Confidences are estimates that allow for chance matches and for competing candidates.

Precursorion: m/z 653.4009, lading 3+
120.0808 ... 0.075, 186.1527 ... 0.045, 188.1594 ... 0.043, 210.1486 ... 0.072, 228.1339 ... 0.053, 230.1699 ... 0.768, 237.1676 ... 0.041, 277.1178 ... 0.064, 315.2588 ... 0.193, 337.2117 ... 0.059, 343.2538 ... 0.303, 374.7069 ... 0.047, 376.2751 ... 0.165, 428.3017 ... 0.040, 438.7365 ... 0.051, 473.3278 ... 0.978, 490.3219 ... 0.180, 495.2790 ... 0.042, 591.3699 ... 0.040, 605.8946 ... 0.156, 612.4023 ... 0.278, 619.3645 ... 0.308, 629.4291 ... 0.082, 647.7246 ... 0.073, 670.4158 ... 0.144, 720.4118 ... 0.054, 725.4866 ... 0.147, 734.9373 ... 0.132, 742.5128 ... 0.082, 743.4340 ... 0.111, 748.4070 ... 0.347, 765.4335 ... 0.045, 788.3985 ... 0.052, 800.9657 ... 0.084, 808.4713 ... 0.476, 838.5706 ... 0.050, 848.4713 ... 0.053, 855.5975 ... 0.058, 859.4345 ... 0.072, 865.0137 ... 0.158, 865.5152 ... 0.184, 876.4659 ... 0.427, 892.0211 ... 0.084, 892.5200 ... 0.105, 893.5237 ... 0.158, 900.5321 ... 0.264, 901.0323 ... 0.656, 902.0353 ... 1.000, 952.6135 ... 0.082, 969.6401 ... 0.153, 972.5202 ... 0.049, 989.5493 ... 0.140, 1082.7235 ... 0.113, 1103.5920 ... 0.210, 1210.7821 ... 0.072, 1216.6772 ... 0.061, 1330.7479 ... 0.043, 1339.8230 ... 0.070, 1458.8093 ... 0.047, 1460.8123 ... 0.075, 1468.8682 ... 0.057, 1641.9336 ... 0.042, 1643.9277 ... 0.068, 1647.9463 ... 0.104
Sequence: [+229.1629]-LFEEQLNLLRPK[+229.1629]
Confidence: 99%
Could also be: n/a
Elemental formula: C85[13C]8H154N20[15N]2O23 | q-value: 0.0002 | Precursor neutral mass: 1957.181 Da | Residues whose order the peaks leave open: none
Ion assignments: y1+ (376.2751), y2+ (473.3278), y2++ (237.1676), y3+ (629.4291), y4+ (742.5128), y5+ (855.5975), y5++ (428.3017), y6+ (969.6401), y7+ (1082.7235), y8+ (1210.7821), y8++ (605.8946), y9+ (1339.8230), y9++ (670.4158), y10+ (1468.8682), y10++ (734.9373), y11++ (808.4713), b1+ (343.2538), b2+ (490.3219), b3+ (619.3645), b4+ (748.4070), b5+ (876.4659), b6+ (989.5493), b7+ (1103.5920), b8+ (1216.6772), b10++ (743.4340), y3-NH3+ (612.4023), y4-NH3+ (725.4866), y5-NH3+ (838.5706), y6-NH3+ (952.6135), b5-NH3+ (859.4345), b6-NH3+ (972.5202), a1+ (315.2588), a3+ (591.3699), a4+ (720.4118), a5+ (848.4713), precursor-NH3+++ (647.7246), internal-LN (228.1339), internal-FE (277.1178), imm. F (120.0808), cleaved tag (230.1699)

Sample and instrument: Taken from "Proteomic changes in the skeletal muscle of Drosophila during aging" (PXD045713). The specimen is from Drosophila melanogaster. Conditions of this sample: run type: fraction series; strain: w1118; material: thorax (skeletal muscle), male; mixed conditions: age 1 week and 8 weeks; fraction: 10. Protease used: trypsin. Tandem mass spectra were obtained on Orbitrap Fusion by means of HCD fragmentation.